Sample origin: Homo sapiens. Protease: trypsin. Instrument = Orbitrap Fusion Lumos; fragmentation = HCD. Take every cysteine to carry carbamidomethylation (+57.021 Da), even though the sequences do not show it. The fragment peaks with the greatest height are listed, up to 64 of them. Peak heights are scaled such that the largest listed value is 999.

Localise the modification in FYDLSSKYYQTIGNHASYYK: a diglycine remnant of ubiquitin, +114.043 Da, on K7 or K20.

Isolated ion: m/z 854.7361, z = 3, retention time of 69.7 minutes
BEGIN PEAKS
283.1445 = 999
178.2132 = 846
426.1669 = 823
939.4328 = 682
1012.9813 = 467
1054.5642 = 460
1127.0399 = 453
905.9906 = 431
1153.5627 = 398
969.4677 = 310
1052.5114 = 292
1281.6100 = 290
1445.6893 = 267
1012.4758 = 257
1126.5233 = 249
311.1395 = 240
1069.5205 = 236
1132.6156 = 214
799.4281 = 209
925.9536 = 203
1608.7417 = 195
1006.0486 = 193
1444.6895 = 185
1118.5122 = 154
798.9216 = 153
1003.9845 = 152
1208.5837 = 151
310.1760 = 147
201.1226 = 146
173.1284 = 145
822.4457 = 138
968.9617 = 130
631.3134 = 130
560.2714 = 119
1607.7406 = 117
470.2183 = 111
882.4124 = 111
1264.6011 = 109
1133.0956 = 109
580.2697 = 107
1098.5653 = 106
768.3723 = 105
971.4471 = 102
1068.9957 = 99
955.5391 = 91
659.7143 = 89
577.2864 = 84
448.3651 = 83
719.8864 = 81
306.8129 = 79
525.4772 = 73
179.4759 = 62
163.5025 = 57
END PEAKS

The answer is K7, corresponding to FYDLSSK[GG]YYQTIGNHASYYK. Looking at y8 at 939.4328, y9 at 1052.5114 and y10 at 1153.5627, the match is with K7, not with K20.

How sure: 0.99
Fragment assignments: int LS-CO (173.1284), int LS (201.1226), a2 (283.1445), y2 (310.1760), b2 (311.1395), b3 (426.1669), y8²⁺ (470.2183), y4 (560.2714), y10²⁺ (577.2864), int SSK[GG]Y (580.2697), y5 (631.3134), y6 (768.3723), y7 (882.4124), y8 (939.4328), y15²⁺ (968.9617), y16²⁺ (1012.4758), y16²⁺ isotope (1012.9813), y9 (1052.5114), b8 (1118.5122), y18²⁺ (1126.5233), y10 (1153.5627), y11-NH3 (1264.6011), y11 (1281.6100), y12 (1444.6895), y12 isotope (1445.6893), y13 (1607.7406), y13 isotope (1608.7417)